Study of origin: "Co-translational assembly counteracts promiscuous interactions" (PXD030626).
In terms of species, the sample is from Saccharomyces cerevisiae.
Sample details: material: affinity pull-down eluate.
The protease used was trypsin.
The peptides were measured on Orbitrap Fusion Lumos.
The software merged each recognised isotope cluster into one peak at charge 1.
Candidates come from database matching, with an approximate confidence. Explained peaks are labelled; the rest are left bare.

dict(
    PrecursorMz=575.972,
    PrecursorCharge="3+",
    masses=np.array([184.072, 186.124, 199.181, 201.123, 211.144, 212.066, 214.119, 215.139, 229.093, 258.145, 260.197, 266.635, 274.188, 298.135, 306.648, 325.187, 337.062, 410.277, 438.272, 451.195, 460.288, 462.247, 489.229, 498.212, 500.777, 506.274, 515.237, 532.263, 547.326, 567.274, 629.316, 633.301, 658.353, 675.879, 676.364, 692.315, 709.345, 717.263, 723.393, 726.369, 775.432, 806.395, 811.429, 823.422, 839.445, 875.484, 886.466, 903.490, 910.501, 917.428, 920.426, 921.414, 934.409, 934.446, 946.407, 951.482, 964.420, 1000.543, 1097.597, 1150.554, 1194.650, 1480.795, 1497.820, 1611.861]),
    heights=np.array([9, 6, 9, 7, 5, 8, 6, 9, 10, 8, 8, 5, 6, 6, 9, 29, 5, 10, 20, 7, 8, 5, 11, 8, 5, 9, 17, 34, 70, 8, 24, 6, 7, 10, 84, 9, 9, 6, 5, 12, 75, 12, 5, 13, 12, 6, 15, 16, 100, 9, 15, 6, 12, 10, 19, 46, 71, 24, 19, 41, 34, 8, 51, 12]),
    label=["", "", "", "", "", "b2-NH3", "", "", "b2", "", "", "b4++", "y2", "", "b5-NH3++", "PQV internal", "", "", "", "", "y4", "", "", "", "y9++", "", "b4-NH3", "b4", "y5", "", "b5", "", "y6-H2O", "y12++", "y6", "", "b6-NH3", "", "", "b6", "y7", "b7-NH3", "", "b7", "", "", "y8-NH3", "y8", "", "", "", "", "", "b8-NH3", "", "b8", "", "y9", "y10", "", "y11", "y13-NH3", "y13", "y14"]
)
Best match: NNFRPPPQVESSVVR
Chance of being right: 99%
Cleavages seen: 12 of 14 | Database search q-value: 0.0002 | Source protein: Dimethyladenosine transferase (DIM1, P41819) | Position in protein: 194-208 | Protein's organism: Saccharomyces cerevisiae | Residues the ladder does not order: S12-V13, V14-R15